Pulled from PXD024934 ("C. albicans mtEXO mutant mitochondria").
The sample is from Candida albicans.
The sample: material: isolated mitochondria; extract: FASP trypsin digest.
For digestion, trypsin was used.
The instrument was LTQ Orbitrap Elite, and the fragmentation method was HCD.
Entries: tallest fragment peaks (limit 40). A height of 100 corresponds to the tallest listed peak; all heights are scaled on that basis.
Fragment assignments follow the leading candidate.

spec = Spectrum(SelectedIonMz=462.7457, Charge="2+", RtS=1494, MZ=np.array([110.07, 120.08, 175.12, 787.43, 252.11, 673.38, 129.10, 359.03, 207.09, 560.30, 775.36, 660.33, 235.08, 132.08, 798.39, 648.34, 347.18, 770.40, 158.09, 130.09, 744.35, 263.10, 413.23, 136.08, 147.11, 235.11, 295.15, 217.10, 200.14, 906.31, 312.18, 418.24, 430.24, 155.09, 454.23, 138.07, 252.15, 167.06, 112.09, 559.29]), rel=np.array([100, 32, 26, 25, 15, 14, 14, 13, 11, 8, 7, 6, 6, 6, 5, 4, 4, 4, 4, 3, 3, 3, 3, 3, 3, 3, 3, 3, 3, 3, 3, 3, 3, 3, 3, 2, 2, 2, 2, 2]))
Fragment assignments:
175.12	y1
312.18	y2
413.23	y3
560.30	y4
673.38	y5
787.43	y6
252.11	b2
158.09	y1-NH3
295.15	y2-NH3
770.40	y6-NH3
235.08	b2-NH3
347.18	b3-H2O
454.23	p-NH3^2
110.07	immonium H
112.09	immonium R-NH3
120.08	immonium F
Candidates:
#1 HNIFTHR 0.99
Mods: none | Formula: C41H61N15O10 | Precursor mass error: +4.6 ppm | Explained intensity: 69% | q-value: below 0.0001 | Protein match: Mitochondrial 54S ribosomal protein YmL3 (MRPL3, Q5A798) | Order not shown by the fragments: none